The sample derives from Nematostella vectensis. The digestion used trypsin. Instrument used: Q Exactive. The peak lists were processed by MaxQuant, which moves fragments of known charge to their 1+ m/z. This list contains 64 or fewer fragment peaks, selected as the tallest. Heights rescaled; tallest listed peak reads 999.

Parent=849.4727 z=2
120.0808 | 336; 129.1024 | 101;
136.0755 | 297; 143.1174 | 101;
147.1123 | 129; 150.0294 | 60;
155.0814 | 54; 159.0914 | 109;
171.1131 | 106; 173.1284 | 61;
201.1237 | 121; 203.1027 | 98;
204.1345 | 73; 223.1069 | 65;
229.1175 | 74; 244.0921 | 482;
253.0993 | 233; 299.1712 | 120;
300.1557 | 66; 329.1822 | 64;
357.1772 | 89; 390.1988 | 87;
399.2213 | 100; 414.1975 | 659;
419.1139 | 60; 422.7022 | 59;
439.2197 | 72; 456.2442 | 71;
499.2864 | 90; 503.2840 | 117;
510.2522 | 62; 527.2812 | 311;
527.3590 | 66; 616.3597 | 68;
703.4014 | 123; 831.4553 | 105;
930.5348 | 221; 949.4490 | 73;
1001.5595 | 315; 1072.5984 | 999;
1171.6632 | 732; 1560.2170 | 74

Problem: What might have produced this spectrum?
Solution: AVQDIVAAVQSILDAGK, probability 99%

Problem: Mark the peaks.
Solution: 129.1024 y1-H2O; 143.1174 a2; 147.1123 y1; 171.1131 b2; 173.1284 SI-CO internal; 201.1237 SI internal; 204.1345 y2; 229.1175 DI internal; 244.0921 QD internal; 299.1712 b3; 300.1557 LDA internal; 329.1822 QSI internal; 357.1772 QDI internal; 390.1988 y4; 399.2213 DIVA internal; 414.1975 b4; 456.2442 VQDI internal; 499.2864 a5; 503.2840 y5; 510.2522 b5-NH3; 527.2812 b5; 616.3597 y6; 703.4014 y7; 831.4553 y8; 930.5348 y9; 1001.5595 y10; 1072.5984 y11; 1171.6632 y12

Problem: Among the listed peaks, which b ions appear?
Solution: b2, b3, b4 and b5.

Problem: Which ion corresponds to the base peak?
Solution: Identity of m/z 1072.5984: y11 - the last 11 residues (AAVQSILDAGK), charge 1+.

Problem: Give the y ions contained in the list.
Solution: y1, y2, y4, y5, y6, y7, y8, y9, y10, y11 and y12.

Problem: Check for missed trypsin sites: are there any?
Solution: Count: 0.